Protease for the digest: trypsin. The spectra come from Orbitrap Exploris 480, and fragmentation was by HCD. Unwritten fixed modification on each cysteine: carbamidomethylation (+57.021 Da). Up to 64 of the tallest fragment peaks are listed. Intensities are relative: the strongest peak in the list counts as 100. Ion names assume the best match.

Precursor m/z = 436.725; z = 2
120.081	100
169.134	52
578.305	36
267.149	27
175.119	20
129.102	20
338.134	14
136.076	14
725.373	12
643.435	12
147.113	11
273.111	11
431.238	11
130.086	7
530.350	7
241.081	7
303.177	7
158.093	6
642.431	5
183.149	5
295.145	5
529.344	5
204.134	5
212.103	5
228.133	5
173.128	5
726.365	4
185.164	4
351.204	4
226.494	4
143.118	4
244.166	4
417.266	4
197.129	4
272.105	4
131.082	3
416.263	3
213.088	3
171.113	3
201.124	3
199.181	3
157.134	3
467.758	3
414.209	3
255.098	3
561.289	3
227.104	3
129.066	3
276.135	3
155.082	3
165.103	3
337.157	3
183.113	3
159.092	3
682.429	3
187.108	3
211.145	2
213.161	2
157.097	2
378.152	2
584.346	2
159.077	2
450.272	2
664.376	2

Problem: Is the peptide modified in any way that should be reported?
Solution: No modification to report.

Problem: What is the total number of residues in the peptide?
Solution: Number of residues: 7.

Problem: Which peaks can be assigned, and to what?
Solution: 120.081 immonium F, 129.066 int. GA, 158.093 y1-NH3, 175.119 y1, 267.149 a2, 276.135 int. FQ, 295.145 b2, 303.177 y3, 431.238 y4, 578.305 y5, 725.373 y6

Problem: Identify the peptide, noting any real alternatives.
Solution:
1. FFFQGAR (0.95)

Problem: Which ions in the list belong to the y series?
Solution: y1, y3, y4, y5 and y6.

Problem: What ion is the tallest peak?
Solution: Peak at m/z 120.081, assigned immonium F: the immonium ion of phenylalanine.

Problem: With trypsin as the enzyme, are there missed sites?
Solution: There are none.